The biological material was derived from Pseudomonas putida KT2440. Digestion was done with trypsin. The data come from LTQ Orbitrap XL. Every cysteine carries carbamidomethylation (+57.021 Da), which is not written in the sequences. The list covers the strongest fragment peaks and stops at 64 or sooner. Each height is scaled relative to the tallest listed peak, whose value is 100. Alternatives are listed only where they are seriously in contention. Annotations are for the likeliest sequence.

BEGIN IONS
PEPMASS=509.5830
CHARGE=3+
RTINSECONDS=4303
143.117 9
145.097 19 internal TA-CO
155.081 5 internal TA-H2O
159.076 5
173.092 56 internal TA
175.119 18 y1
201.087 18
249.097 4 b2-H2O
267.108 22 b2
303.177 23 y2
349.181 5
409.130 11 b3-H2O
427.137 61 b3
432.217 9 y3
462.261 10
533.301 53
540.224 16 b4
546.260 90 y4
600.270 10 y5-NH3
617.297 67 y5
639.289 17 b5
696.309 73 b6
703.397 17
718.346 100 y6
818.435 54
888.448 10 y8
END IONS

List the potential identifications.
EHCIVGITANEQR
Posterior probability: 99%